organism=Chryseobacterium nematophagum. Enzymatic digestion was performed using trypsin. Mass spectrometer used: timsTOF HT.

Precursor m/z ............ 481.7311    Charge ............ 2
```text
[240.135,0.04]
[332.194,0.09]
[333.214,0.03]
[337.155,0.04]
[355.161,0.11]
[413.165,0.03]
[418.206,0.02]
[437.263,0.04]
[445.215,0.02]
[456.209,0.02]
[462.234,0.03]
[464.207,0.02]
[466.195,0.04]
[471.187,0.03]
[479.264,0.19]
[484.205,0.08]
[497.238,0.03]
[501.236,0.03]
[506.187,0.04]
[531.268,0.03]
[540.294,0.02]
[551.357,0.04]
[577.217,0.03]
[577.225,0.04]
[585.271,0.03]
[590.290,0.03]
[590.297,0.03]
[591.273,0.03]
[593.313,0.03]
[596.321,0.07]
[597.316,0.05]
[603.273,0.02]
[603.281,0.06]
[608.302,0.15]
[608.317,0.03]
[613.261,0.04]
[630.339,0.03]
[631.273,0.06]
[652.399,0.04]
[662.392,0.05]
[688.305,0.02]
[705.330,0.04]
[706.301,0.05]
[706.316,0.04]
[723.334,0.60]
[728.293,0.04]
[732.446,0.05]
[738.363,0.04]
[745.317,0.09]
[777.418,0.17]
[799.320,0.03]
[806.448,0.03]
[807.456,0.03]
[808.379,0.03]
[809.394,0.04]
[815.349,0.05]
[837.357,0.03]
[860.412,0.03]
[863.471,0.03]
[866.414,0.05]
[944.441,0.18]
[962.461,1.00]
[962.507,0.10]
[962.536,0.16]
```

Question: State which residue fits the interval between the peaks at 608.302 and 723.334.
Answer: Measured gap 115.032 versus residue mass 115.027: a match to aspartate (D).

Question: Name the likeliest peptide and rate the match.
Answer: (pyro)-QKDEFNAK
Match confidence: 99%
Could also be: -

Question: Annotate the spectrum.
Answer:
962.461 precursor
723.334 y6
479.264 y4
608.302 y5
355.161 b3
332.194 y3
745.317 b6
484.205 b4
631.273 b5
603.281 a5
706.301 y6-NH3
613.261 b5-H2O
337.155 b3-H2O
466.195 b4-H2O
240.135 b2
705.330 y6-H2O
728.293 b6-NH3
506.187 internal-DEFN
799.320 b7-NH3
590.290 y5-H2O
462.234 y4-NH3
591.273 y5-NH3
456.209 a4

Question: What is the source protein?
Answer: Dipeptidyl-peptidase (D1631_02790, A0A3M7TD27), residues 110 to 117; it is shared, with other genes numbering 1.

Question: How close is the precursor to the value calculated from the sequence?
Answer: Computed m/z 481.7325, giving -3.0 ppm error.

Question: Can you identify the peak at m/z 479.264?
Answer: m/z 479.264 represents y4, namely the last 4 residues (FNAK), charge 1+.